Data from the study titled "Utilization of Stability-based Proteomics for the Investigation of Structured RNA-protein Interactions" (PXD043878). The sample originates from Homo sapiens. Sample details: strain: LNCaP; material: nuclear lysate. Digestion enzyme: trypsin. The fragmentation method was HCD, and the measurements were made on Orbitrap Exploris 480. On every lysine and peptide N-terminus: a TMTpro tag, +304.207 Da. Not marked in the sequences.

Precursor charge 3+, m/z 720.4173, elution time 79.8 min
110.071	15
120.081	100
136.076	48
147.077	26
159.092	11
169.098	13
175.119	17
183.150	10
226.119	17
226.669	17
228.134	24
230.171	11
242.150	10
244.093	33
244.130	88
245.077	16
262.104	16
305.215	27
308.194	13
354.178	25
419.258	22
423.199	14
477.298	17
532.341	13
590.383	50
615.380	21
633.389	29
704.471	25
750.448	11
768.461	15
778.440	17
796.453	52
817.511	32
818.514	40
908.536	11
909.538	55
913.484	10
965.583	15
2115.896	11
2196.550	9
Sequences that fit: {"NITYLPAGQSVLLQLPQ": "90%"}
Elemental formula: C93[13C]7H164N22[15N]2O28
Theoretical neutral mass: 2158.2322 Da
Mass error: -1.0 ppm
Explained intensity: 45%
Bonds covered: 7 of 16
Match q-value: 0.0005
Source protein: Prohibitin 1 (PHB1, P35232)
Protein's organism: Homo sapiens
Peak assignments:
  136.076 immonium Y
  147.077 y(1)+
  226.119 y(2)-H2O+
  244.130 y(2)+
  305.215 intact tag
  354.178 internal PAGQ
  419.258 b(1)+
  532.341 b(2)+
  615.380 b(3)-H2O+
  633.389 b(3)+
  768.461 a(4)+
  778.440 b(4)-H2O+
  796.453 b(4)+
  909.538 b(5)+